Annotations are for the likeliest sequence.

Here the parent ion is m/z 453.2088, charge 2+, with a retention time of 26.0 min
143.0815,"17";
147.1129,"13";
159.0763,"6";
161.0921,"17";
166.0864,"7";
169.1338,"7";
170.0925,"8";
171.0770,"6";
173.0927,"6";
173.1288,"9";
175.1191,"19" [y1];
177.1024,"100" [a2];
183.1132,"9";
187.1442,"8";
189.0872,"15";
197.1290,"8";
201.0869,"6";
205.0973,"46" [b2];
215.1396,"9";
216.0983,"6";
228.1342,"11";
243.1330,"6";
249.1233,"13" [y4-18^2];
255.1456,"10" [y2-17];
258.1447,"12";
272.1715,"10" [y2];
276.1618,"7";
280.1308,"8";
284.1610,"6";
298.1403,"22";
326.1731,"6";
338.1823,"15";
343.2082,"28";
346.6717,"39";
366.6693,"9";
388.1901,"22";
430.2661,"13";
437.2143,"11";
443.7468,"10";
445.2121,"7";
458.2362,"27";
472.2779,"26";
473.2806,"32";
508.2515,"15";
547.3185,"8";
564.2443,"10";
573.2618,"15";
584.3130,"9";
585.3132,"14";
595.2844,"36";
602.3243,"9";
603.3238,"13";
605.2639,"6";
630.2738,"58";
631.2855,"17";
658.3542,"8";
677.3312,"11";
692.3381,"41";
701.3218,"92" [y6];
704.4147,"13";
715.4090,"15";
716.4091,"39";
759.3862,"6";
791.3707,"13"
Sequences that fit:
1) FGDAENPR (medium)

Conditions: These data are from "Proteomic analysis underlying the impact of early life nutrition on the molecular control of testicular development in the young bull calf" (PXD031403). Source species: Bos taurus. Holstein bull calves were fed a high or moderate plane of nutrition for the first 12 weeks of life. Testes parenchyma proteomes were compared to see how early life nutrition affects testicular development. Conditions of this sample: material: testes parenchyma. Enzyme used for proteolysis: trypsin. Instrument: Q Exactive (fragmentation by HCD).